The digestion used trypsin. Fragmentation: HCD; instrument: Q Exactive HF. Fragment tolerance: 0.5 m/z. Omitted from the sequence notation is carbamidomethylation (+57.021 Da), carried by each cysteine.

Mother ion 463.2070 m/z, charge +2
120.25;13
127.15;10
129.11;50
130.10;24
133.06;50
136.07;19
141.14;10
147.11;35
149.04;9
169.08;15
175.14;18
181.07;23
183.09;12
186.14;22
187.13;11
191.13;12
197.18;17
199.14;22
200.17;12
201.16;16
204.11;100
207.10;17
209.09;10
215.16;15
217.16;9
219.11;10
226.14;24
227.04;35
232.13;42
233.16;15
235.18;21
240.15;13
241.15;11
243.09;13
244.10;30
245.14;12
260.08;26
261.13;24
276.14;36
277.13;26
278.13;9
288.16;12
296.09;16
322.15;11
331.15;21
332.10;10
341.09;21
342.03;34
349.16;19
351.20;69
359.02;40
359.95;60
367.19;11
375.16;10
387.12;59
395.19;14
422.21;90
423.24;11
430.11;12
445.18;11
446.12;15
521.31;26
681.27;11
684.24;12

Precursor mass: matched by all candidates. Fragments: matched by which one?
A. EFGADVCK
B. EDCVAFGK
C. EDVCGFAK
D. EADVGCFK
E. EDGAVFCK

The answer is B. For the b and y ions, the match counts are 4 for A, 9 for B, 5 for C, 2 for D and 5 for E.

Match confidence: very strong, 99%
Assigned peaks:
147.11: y1
204.11: y2
351.20: y3
422.21: y4
521.31: y5
681.27: y6
129.11: y1-H2O
186.14: y2-H2O
227.04: b2-H2O
387.12: b3-H2O
217.16: a2
423.24: y4 isotope